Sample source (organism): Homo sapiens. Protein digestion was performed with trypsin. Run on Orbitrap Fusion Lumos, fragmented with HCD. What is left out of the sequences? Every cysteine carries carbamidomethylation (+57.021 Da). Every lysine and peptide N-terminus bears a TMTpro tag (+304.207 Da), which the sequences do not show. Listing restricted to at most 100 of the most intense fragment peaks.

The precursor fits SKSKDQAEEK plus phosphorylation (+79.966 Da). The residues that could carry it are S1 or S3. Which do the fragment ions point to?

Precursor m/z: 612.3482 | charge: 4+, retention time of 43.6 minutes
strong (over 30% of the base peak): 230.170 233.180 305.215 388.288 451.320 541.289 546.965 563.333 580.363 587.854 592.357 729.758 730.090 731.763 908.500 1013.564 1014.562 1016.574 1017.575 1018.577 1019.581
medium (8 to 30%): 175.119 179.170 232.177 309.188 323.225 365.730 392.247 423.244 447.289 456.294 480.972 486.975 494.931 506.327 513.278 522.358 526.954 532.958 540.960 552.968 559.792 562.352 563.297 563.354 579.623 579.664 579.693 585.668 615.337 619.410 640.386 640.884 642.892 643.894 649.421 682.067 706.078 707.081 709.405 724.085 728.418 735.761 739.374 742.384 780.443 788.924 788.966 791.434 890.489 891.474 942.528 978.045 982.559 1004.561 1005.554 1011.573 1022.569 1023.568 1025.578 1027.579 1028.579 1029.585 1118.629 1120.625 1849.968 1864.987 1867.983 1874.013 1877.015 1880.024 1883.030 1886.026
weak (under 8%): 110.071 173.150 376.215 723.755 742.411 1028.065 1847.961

S3 fits b1 at 392.247 and y9++ at 1028.065; the alternative, S1, fails to. The modified residue is S3: SKS(+79.97)KDQAEEK.

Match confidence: firm
Fragment matches:
| m/z | ion |
|---|---|
| 587.854 | precursor-H3PO4++++ |
| 451.320 | y1 |
| 305.215 | cleaved tag |
| 563.333 | y2-NH3 |
| 908.500 | y5 |
| 580.363 | y2 |
| 780.443 | y4 |
| 709.405 | y3 |
| 891.474 | y5-NH3 |
| 447.289 | b3-H3PO4++ |
| 392.247 | b1 |
| 890.489 | y5-H2O |
| 562.352 | y2-H2O |
| 728.418 | y7++ |
| 1028.065 | y9++ |